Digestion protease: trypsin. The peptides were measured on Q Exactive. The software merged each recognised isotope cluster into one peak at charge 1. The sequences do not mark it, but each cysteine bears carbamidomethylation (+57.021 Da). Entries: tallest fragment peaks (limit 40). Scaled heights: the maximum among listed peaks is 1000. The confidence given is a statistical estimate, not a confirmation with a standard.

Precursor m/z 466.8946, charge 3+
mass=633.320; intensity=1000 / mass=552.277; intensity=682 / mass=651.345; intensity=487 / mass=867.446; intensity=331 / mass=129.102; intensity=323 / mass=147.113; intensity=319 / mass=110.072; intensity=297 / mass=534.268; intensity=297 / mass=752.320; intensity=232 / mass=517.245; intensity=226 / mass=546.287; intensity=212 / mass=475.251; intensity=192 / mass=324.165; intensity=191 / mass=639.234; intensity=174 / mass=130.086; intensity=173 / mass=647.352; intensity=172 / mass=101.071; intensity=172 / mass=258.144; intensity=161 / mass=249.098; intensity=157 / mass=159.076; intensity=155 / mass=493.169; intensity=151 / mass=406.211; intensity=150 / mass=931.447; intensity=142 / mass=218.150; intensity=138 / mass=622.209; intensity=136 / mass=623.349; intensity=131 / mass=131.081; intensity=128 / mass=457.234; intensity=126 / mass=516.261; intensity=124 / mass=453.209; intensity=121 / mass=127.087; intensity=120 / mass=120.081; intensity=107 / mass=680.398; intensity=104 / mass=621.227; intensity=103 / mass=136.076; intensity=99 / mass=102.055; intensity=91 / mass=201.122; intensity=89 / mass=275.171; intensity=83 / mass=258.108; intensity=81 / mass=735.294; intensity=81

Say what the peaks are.
y1-H2O 129.102 | y1 147.113 | H immonium 110.072 | y4 534.268 | b6 752.320 | y4-NH3 517.245 | b5 639.234 | y1-NH3 130.086 | y5 647.352 | a1 101.071 | y2-NH3 258.144 | b2-NH3 249.098 | b4-NH3 493.169 | y3 406.211 | b5-NH3 622.209 | y4-H2O 516.261 | b5-H2O 621.227 | E immonium 102.055 | y2 275.171 | b6-NH3 735.294

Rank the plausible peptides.
QHEDELIQMQK
Est. probability: 0.99
Also possible: none close

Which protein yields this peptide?
Tropomyosin alpha-1 chain (tpm3, A0A8M2B602), residues 38 to 48.